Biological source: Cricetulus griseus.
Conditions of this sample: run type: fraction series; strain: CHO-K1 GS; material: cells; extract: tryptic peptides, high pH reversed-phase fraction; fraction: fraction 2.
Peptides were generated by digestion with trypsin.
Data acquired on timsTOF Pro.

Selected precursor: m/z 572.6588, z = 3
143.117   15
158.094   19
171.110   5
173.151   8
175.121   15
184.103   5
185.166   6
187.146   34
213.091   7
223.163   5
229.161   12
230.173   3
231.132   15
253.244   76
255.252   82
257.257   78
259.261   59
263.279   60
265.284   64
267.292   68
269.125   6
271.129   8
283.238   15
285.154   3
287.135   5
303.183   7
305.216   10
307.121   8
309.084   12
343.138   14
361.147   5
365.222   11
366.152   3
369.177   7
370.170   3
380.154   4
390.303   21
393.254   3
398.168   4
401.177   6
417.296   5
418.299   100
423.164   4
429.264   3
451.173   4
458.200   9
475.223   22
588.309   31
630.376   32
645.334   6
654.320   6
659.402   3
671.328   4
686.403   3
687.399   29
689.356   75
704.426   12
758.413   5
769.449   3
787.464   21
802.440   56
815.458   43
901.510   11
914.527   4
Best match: (tmtpro)-LPDGQVITIGNER (99%)
Modified residues: a TMTpro tag on the N-terminus
Formula: C68[13C]7H127N19[15N]2O24
Error: +0.4 ppm
Matched intensity: 40%
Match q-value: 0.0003
Precursor neutral mass: 1714.955 Da
Peptide ends: one end was not made by the enzyme
Peaks accounted for: 158.094: y1-NH3, 175.121: y1, 285.154: internal-GQV, 287.135: y2-NH3, 305.216: tag ion, 390.303: a1, 398.168: internal-PDGQ, 401.177: y3-NH3, 418.299: b1, 458.200: y4-NH3, 475.223: y4, 588.309: y5, 630.376: b3, 659.402: a4, 687.399: b4, 689.356: y6, 787.464: a5, 802.440: y7, 815.458: b5, 901.510: y8, 914.527: b6